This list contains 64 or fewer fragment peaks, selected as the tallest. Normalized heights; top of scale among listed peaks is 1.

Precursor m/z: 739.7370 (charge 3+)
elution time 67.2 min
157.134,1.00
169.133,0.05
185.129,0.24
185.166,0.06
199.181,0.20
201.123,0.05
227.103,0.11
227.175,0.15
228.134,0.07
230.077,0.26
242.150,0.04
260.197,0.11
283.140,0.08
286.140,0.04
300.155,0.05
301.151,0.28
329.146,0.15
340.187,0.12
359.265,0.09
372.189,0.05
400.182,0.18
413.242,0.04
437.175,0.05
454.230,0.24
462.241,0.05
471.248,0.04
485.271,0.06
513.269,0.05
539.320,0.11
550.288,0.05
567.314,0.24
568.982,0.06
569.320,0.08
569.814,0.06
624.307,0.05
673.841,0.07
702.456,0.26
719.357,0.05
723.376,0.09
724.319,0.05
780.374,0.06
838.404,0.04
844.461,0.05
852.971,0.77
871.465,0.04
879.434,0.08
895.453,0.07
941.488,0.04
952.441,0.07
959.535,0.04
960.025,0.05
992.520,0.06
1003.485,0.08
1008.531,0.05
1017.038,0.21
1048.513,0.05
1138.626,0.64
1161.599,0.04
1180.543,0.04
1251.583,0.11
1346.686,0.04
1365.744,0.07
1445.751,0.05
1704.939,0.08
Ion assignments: 260.197 -> y2 +IK | 359.265 -> y3 +V | 702.456 -> y6 +PFV | 1138.626 -> y10 | 569.814 -> y10^2+ | 1365.744 -> y12 +NI | 1704.939 -> y15 +PEL | 852.971 -> y15^2+ | 959.535 -> y18^2+ +GGV | 1017.038 -> y19^2+ +N[Deamidated] | 185.129 -> b2 +AI | 300.155 -> b3 +N[Deamidated] | 513.269 -> b6 +GGV | 844.461 -> y15-NH3^2+ | 1008.531 -> y19-NH3^2+ | 157.134 -> a2 | 485.271 -> a6 | 227.103 -> int PE | 228.134 -> int LN | 230.077 -> int N[Deamidated]GG | 286.140 -> int IN[Deamidated]G | 329.146 -> int N[Deamidated]GGV | 340.187 -> int PEL | 437.175 -> int PSHD | 454.230 -> int PELN | 567.314 -> int PELNI
Putative peptide: AIN[Deamidated]GGVPELNIPSHDPFVVIK [high, 90%]
Modifications: deamidation on N3
Precursor error: +2.3 ppm
Cleavages seen: 8 of 20
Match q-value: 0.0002
Taxon: Psylliodes chrysocephalus
Stretches of unproven order: A1-I2, G4-V6, P7-L9, N10-I11, P12-D15, P16-V18, I20-K21

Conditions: The sample was obtained from Psylliodes chrysocephalus. Experimental condition: material: whole body, adult females (pool of 4). The peptides result from digestion with trypsin. Setup: Q Exactive, HCD.